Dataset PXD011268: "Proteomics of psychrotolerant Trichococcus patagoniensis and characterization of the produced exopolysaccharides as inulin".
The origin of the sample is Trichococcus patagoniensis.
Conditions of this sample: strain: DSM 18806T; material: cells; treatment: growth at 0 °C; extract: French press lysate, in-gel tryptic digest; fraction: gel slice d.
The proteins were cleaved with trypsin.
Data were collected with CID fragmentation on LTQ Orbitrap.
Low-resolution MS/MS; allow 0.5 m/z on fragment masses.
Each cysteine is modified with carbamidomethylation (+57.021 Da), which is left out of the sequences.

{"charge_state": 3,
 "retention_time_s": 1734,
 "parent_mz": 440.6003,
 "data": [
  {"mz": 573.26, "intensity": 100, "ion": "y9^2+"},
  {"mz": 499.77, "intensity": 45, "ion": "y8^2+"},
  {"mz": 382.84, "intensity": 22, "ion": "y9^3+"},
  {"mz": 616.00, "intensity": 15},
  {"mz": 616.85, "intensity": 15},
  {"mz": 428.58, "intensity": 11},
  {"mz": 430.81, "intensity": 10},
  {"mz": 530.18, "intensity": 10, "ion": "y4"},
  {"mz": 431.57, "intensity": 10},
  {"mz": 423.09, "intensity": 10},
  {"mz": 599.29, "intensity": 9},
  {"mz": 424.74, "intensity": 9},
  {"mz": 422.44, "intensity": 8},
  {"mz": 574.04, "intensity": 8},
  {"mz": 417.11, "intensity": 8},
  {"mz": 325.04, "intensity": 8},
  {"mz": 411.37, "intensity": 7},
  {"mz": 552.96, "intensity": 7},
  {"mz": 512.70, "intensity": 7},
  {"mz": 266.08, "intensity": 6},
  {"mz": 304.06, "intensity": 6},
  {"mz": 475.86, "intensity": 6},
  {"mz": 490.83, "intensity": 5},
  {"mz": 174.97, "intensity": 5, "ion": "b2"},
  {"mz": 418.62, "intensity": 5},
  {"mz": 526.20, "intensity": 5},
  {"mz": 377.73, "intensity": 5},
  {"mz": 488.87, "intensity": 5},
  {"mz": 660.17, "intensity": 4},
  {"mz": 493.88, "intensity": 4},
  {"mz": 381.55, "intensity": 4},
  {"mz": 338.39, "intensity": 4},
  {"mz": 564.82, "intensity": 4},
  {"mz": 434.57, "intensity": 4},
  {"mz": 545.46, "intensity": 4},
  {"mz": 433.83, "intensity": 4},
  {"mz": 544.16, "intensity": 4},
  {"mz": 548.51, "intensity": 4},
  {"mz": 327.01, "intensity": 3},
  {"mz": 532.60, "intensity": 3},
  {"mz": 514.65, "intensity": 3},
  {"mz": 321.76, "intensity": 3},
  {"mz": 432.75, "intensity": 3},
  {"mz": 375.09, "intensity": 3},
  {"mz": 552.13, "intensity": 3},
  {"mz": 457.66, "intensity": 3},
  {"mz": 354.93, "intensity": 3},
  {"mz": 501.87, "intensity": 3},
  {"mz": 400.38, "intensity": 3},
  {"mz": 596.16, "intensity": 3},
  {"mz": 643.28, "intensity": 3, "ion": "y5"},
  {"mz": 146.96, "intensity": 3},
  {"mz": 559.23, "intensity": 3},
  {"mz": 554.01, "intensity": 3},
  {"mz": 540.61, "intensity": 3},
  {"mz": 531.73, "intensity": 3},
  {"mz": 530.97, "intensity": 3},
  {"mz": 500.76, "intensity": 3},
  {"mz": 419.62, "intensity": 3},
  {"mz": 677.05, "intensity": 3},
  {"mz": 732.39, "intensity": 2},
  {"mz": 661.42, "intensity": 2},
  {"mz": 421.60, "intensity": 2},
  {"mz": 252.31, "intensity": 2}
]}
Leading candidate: SSFINKLINRK (prob. 99%)
Mods: none; Precursor error: +5.3 ppm; Intensity explained: 38%; Cleavages seen: 4 of 10; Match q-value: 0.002; Precursor neutral mass: 1318.779 Da; Order not fixed by the main ion series: I4-K6, I8-K11